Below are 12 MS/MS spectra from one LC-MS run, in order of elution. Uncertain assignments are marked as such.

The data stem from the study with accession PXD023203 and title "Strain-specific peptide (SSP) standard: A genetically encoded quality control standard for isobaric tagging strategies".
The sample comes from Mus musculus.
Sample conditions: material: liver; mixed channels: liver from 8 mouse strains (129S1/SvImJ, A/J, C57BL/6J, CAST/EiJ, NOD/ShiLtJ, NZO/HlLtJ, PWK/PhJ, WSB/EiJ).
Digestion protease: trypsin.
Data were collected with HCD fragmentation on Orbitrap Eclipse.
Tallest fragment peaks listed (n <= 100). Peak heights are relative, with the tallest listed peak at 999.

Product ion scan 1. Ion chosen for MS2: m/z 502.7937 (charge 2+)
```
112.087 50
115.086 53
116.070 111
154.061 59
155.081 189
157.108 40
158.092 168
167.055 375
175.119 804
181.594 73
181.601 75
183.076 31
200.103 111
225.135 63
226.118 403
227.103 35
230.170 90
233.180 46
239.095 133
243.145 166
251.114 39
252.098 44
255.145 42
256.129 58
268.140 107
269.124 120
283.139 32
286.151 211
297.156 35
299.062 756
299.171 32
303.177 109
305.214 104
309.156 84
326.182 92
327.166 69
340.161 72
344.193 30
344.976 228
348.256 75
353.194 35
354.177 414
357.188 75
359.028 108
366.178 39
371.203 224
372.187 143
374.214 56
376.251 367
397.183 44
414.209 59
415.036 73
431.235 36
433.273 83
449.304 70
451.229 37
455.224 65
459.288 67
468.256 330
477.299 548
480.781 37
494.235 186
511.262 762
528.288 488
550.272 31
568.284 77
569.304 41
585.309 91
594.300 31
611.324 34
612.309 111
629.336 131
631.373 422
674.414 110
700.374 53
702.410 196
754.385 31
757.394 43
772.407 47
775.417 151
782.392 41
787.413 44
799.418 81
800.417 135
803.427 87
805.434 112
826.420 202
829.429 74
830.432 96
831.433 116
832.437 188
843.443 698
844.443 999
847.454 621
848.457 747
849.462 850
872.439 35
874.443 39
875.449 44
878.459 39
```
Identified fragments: 175.119 (y1 +R); 303.177 (y2 +Q); 374.214 (y3 +A); 431.235 (y4 +G); 528.288 (y5 +P); 629.336 (y6 +T); 376.251 (b1 +[TMTpro]-A); 477.299 (b2 +T); 631.373 (b4 +PG); 702.410 (b5 +A); 157.108 (y1-H2O); 158.092 (y1-NH3); 286.151 (y2-NH3); 357.188 (y3-NH3); 414.209 (y4-NH3); 511.262 (y5-NH3); 611.324 (y6-H2O); 612.309 (y6-NH3); 459.288 (b2-H2O); 348.256 (a1); 449.304 (a2); 674.414 (a5); 226.118 (int. PGA); 256.129 (int. TPG); 327.166 (int. TPGA); 354.177 (int. PGAQ); 112.087 (immonium R-NH3); 305.214 (intact tag)
Candidate: [TMTpro]-ATPGAQR
Probability correct: 95%
PTMs: a TMTpro tag on the N-terminus
Theoretical neutral mass: 1003.5735 Da
Intensity explained: 36%
Stretches of unproven order: none

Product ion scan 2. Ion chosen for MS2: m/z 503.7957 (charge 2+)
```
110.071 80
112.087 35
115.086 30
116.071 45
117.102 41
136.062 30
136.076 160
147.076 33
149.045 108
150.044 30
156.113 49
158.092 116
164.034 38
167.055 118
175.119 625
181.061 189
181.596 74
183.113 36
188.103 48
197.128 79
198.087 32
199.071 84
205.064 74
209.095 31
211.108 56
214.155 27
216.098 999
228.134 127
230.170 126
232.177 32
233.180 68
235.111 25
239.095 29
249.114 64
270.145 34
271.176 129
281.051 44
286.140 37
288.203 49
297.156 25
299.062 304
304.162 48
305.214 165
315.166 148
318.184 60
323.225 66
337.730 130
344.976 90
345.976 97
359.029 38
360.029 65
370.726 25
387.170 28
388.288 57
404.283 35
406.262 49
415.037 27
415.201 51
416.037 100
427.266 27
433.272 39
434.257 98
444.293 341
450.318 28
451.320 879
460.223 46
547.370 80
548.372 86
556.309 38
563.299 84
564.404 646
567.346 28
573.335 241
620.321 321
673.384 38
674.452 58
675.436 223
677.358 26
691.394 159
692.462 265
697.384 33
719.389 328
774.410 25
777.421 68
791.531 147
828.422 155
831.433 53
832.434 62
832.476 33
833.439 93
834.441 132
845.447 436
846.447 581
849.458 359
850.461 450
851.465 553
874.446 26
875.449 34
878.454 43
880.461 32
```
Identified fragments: none
Candidate: no peptide assigned

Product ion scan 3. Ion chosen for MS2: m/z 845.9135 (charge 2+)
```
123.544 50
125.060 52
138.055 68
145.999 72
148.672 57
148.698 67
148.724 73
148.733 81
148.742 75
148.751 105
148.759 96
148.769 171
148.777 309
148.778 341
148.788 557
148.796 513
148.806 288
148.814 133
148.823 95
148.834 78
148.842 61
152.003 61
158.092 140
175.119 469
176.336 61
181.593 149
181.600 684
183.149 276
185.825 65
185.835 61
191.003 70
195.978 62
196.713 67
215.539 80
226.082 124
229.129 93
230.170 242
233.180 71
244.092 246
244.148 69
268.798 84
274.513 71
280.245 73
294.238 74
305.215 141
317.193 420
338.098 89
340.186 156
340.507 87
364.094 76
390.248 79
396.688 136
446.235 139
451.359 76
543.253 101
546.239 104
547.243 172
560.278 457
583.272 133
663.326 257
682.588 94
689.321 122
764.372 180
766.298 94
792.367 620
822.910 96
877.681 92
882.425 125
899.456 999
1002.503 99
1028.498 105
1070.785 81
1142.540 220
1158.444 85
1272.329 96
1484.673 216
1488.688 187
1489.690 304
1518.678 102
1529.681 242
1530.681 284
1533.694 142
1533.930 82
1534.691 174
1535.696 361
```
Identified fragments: none
Candidate: no reliable match

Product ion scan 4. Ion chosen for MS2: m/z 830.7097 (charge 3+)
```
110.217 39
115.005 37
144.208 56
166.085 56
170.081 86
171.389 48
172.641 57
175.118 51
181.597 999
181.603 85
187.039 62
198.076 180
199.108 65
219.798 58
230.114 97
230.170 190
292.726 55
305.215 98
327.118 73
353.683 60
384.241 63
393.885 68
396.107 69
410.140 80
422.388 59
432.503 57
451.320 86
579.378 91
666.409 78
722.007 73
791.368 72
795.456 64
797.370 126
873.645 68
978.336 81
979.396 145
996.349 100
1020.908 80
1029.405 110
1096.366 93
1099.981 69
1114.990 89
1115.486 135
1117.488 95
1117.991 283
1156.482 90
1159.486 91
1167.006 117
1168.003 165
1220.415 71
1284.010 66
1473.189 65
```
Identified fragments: none
Candidate: none found

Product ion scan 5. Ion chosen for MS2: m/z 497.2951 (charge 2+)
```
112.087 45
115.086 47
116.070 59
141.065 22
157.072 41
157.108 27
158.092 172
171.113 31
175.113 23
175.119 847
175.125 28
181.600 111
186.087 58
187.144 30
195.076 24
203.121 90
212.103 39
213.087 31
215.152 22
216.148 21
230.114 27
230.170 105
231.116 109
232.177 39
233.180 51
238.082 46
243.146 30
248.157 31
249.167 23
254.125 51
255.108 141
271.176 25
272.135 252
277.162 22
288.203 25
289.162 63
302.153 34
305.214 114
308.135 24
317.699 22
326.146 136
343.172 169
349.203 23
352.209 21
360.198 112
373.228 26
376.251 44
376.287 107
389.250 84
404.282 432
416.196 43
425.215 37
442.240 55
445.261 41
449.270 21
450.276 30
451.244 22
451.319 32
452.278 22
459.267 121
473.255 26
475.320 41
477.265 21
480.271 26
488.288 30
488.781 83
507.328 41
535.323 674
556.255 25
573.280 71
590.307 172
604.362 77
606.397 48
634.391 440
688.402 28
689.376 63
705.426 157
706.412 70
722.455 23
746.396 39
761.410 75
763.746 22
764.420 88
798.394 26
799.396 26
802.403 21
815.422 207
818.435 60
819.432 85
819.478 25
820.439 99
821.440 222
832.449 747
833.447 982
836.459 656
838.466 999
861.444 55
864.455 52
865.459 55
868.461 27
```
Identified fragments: none
Candidate: not identified

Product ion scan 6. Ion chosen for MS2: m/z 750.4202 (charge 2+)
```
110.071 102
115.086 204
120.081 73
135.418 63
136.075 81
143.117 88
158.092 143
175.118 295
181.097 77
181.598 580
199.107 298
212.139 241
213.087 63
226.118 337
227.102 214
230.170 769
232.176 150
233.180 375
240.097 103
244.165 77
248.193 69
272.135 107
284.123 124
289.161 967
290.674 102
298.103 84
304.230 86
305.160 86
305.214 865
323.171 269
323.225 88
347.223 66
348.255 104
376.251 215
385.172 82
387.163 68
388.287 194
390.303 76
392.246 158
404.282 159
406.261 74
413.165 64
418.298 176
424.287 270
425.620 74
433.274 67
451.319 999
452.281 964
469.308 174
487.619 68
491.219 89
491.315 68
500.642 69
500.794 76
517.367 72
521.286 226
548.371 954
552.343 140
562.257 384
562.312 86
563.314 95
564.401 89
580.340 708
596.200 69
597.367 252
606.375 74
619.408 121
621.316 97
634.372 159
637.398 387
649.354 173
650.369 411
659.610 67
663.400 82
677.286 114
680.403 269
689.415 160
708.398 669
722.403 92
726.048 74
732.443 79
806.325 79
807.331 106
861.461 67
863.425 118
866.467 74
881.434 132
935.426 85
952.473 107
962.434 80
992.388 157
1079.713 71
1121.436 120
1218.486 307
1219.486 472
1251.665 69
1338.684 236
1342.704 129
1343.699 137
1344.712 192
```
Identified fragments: 451.319 (y1 +K[TMTpro]); 548.371 (y2 +P); 619.408 (y3 +A); 866.467 (y5 +SC[Carbamidomethyl]); 392.246 (b1 +[TMTpro]-S); 521.286 (b2 +E); 634.372 (b3 +L); 881.434 (b5 +SC[Carbamidomethyl]); 952.473 (b6 +A); 863.425 (b5-H2O); 606.375 (a3); 305.214 (intact tag)
Candidate: [TMTpro]-SELSC[Carbamidomethyl]APK[TMTpro]
Probability correct: 75%

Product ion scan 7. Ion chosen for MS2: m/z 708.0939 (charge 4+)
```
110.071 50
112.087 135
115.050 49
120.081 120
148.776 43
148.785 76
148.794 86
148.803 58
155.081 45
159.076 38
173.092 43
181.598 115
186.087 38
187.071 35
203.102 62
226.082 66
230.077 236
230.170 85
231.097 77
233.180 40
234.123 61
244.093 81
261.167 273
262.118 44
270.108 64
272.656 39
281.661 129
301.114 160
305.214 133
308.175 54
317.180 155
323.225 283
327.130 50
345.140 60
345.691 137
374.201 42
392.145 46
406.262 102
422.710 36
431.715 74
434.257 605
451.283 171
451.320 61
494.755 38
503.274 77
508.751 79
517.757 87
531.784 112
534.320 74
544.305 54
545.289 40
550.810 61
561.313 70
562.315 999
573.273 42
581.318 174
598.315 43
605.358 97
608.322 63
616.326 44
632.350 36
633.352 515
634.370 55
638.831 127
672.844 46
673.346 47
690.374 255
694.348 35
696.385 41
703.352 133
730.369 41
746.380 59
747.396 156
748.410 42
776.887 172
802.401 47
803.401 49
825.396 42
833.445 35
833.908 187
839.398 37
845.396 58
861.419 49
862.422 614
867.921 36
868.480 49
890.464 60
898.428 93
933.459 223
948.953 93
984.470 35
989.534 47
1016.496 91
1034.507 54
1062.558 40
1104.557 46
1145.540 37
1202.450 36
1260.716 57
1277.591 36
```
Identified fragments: none
Candidate: unidentified

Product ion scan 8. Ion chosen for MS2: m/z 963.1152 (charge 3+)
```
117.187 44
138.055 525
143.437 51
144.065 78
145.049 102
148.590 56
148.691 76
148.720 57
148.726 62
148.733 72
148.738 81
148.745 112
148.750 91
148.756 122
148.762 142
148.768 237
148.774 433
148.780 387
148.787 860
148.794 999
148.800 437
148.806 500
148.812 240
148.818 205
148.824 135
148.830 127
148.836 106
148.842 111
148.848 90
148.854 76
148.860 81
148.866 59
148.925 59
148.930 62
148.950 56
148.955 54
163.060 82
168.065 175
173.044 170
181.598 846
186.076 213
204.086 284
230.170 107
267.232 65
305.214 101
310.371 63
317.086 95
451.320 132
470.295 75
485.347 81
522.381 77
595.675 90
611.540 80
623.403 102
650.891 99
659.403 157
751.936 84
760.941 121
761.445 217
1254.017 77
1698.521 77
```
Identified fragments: none
Candidate: unassigned

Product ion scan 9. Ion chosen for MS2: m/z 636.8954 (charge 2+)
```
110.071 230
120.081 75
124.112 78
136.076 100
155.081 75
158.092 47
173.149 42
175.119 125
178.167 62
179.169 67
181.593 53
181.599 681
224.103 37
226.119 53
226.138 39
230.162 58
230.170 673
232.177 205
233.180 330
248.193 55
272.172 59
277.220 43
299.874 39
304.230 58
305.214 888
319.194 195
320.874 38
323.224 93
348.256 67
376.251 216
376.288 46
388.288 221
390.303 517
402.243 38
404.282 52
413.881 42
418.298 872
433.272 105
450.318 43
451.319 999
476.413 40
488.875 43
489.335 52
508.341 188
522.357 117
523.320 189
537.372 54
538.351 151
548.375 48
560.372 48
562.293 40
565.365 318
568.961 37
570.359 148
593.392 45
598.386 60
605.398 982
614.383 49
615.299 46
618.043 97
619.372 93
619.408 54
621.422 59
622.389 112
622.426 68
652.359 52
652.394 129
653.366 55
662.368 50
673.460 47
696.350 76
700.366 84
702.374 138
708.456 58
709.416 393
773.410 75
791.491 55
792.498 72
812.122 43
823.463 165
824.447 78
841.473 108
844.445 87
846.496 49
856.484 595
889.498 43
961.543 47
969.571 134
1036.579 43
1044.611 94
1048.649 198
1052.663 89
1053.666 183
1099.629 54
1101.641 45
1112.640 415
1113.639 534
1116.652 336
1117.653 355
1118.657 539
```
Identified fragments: none
Candidate: unassigned

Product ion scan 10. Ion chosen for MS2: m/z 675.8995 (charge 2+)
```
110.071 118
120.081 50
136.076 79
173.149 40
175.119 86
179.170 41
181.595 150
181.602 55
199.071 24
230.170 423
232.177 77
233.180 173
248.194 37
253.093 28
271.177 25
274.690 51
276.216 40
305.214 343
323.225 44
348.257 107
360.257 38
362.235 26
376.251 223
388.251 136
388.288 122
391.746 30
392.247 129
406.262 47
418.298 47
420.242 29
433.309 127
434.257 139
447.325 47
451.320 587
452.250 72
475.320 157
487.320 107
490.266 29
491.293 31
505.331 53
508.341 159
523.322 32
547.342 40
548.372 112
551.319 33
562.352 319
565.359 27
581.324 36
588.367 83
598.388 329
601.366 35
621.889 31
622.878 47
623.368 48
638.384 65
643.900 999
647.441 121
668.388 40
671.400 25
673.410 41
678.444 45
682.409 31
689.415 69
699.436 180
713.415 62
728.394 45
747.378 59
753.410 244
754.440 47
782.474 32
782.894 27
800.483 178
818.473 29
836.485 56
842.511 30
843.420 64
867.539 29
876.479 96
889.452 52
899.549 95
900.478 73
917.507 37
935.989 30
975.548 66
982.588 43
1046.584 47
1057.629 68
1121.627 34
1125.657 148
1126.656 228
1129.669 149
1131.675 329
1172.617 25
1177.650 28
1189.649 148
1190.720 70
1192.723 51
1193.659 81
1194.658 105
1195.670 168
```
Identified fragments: none
Candidate: not identified

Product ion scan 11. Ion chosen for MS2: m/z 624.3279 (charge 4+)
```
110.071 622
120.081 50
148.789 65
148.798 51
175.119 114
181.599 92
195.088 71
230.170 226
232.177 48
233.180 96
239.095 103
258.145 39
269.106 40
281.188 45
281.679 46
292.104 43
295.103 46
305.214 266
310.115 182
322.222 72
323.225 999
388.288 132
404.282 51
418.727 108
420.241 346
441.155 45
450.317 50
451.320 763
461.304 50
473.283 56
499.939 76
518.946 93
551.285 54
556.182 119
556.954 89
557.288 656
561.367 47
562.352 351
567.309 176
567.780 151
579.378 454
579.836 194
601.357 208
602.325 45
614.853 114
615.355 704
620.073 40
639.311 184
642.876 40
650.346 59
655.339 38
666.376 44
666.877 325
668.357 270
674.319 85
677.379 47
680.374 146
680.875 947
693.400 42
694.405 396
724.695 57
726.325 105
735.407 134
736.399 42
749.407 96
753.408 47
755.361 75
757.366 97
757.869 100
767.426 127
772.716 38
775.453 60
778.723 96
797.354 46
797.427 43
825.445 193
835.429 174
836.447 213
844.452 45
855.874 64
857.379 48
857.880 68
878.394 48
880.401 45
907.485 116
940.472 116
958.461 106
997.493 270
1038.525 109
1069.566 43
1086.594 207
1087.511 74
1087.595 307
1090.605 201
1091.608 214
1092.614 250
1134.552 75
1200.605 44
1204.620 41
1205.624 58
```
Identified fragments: none
Candidate: unassigned

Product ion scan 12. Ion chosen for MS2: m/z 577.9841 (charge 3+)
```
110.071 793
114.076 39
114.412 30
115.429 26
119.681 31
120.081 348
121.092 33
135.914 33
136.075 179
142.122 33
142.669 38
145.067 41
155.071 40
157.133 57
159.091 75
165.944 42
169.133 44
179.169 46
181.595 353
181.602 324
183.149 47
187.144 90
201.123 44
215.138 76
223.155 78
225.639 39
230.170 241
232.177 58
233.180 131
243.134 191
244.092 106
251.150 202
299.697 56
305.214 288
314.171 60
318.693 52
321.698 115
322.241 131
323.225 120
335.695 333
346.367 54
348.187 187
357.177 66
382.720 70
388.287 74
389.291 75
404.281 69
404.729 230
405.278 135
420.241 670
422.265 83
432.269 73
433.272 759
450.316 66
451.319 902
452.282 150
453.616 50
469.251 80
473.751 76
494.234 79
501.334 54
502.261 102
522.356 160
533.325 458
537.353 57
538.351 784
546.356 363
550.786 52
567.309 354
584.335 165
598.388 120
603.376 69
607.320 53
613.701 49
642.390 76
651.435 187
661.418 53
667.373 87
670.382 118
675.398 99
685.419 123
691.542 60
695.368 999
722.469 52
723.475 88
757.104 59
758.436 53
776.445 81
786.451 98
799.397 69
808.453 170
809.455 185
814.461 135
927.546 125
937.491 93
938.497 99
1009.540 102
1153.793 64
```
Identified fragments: 451.319 (y1 +K[TMTpro]); 598.388 (y2 +F); 299.697 (y2^2); 786.451 (y4 +GM); 420.241 (b1 +[TMTpro]-D); 533.325 (b2 +L); 670.382 (b3 +H); 335.695 (b3^2); 473.751 (b5^2 +FE); 502.261 (b6^2 +G); 642.390 (a3); 110.071 (immonium H); 120.081 (immonium F); 305.214 (intact tag)
Candidate: [TMTpro]-DLHFEGMFK[TMTpro]
Probability correct: 80%